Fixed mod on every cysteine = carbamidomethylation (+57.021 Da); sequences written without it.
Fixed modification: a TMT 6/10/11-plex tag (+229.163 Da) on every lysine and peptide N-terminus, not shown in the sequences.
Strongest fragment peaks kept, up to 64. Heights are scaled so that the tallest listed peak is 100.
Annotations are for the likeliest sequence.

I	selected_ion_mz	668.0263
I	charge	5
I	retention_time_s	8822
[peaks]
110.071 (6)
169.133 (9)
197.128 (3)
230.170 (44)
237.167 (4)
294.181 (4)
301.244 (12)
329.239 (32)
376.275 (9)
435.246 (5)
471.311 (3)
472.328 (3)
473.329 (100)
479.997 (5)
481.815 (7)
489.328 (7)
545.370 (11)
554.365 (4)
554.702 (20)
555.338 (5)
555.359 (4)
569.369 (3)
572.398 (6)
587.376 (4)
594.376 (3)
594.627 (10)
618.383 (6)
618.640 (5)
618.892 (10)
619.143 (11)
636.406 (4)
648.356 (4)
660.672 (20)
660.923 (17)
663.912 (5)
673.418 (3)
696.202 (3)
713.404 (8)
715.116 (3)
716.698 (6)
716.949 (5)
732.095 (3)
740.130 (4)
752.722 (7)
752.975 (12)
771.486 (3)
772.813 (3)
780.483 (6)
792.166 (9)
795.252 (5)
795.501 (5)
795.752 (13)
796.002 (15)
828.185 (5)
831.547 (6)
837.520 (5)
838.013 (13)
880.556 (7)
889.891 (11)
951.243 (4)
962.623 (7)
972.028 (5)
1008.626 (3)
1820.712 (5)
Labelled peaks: y1 376.275, y2 473.329, y2^2 237.167, y3 572.398, y7 962.623, y7^2 481.815, y11^2 838.013, b1 329.239, b3 555.338, b7^3 489.328, b9^2 831.547, b9^3 554.702, b13^3 792.166, b16^3 889.891, y10-18^2 780.483, a1 301.244, int. VP-28 169.133, int. VP 197.128, int. PVP 294.181, int. PEEK 713.404, cleaved tag 230.170
Sequence: VPEVPKKPVPEEKPPVPVPK - probable
Modified residues: only the fixed ones
Theoretical neutral mass: 3335.0970 Da
Explained intensity: 54%
Taxon: Mus musculus
Stretches of unproven order: P2-E3, V4-K7, P8-V9, P10-K13, P14-V16

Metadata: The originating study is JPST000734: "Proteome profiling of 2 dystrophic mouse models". Biological source: Mus musculus. Experimental condition: strain: C57BL/6 background; material: tibialis anterior muscle; health: mixed: healthy and Duchenne muscular dystrophy models; time: 16 weeks of age; multiplexed genotypes: wild type, mdx, mdx52 (3 mice each). Protease: trypsin. For these measurements the instrument was Q Exactive and fragmentation was done by HCD.